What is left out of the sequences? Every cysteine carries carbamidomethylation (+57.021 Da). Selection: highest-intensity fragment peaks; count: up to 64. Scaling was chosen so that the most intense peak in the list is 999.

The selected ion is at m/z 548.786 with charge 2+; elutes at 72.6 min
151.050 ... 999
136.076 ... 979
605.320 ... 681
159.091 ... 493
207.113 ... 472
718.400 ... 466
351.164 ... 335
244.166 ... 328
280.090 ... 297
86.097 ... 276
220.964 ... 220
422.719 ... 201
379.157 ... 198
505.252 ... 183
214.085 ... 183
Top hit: NTYLKSDQK 90%
Mods: none; Calculated mass: 1095.5560 Da; Matched intensity: 46%; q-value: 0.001; From protein: DNA replication and repair protein RecF (recF, A0A0U0JES4); Position in protein: 161-169; Protein's organism: Streptococcus pneumoniae; Measured neutral mass: 1095.557 Da
Matched peaks:
151.050 ... 999 unassigned
136.076 ... 979 Y immonium
605.320 ... 681 y5
159.091 ... 493 unassigned
207.113 ... 472 unassigned
718.400 ... 466 y6
351.164 ... 335 a3
244.166 ... 328 unassigned
280.090 ... 297 unassigned
86.097 ... 276 L/I immonium
220.964 ... 220 unassigned
422.719 ... 201 unassigned
379.157 ... 198 b3
505.252 ... 183 unassigned
214.085 ... 183 unassigned

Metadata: The study's record names Streptococcus pneumoniae TIGR4 and Streptococcus pneumoniae D39. The sample: strain: D39; genotype: wild type; material: cell lysate; extract: size-exclusion fractions 4-5, >10 kDa, SDS-PAGE band. Proteins were subjected to digestion with trypsin. The instrument in this experiment was Q Exactive HF.